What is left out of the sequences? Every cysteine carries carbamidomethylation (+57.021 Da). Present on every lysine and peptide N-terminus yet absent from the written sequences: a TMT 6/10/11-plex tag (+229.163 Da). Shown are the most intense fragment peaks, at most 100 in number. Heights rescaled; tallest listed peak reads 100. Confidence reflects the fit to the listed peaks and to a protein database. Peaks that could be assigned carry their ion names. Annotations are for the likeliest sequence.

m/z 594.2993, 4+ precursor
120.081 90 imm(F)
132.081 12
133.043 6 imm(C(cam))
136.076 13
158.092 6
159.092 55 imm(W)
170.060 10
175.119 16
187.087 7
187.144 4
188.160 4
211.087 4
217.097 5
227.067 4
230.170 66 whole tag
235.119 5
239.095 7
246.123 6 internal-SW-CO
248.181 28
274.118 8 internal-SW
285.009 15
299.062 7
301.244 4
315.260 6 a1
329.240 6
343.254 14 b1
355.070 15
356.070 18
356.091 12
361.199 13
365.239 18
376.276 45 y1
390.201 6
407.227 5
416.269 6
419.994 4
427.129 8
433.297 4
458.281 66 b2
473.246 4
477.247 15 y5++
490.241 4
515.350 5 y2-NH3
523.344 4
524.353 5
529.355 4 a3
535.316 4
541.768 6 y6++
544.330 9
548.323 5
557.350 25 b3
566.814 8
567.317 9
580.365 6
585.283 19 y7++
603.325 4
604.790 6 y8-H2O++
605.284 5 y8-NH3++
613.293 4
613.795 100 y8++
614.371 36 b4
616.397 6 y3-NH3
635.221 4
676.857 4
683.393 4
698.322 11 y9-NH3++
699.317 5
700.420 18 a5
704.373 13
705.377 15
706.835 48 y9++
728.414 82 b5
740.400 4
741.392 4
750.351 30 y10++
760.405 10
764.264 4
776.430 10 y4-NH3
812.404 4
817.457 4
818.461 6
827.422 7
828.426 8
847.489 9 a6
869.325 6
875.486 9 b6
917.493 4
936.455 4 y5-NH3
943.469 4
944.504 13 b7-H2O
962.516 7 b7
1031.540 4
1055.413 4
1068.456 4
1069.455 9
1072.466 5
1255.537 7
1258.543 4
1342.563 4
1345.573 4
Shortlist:
1) LDVGNFSWGSECCTRK (confidence 99%)
Modified residues: only the fixed ones; Chemical formula: C96[13C]8H162N26[15N]2O31S2; Precursor mass error: +2.9 ppm; Cleavages seen: 12 of 15; Protein: Small ribosomal subunit protein eS8 (RPS8, P62241); Position in protein: 60-75; Species: Homo sapiens; Neutral mass: 2373.168 Da

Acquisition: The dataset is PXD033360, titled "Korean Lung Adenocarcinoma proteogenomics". Sample from Homo sapiens. Digestion: trypsin. The fragmentation method was HCD, and the measurements were made on Q Exactive.